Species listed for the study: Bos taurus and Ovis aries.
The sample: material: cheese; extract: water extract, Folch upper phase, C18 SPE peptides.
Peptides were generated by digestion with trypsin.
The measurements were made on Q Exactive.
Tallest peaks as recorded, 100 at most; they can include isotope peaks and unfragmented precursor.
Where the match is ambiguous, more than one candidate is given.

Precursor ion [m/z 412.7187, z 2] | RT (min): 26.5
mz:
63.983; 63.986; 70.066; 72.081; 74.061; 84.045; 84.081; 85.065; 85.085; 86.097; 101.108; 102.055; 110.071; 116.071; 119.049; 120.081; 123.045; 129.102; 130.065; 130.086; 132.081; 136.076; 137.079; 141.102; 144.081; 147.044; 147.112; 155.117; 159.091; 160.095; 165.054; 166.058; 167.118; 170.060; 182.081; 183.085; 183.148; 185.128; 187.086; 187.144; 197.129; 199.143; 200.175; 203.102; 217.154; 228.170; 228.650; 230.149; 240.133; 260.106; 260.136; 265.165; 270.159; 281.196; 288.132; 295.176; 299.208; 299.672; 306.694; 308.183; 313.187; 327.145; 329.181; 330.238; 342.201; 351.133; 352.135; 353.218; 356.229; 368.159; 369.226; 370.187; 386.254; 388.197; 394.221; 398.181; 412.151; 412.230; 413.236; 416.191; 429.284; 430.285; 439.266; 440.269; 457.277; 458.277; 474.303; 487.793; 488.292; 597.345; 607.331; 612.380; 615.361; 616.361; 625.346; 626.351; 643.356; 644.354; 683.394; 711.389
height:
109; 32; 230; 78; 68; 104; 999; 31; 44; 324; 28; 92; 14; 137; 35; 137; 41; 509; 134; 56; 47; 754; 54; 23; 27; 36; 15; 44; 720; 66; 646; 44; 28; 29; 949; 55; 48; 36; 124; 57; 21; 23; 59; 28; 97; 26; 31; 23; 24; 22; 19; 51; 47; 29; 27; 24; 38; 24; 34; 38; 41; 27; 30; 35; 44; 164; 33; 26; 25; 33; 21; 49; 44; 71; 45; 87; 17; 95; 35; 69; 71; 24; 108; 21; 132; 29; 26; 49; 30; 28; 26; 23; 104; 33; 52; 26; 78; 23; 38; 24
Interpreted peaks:
- y1 +Y, 182.081
- y2 +W, 368.159
- b2 +KV, 228.170
- b3 +A, 299.208
- b4 +G, 356.229
- b5 +T, 457.277
- b6 +W, 643.356
- b3-18, 281.196
- b5-18, 439.266
- b6-18, 625.346
- a1, 101.108
- a2, 200.175
- a5, 429.284
- a6, 615.361
- internal VAGT, 329.181
- internal AGTW, 416.191
- V immonium, 72.081
- T immonium, 74.061
- K-17 immonium, 84.081
- Y immonium, 136.076
- W immonium, 159.091
- K-17 immonium iso1, 85.085
- Y immonium iso1, 137.079
- W immonium iso1, 160.095
- y1 iso1, 183.085
- a5 iso1, 430.285
- b5-18 iso1, 440.269
- b5 iso1, 458.277
- a6 iso1, 616.361
- b6-18 iso1, 626.351
- b6 iso1, 644.354
What it could be:
1) KVAGTWY, 95%
Bond coverage: 5 of 6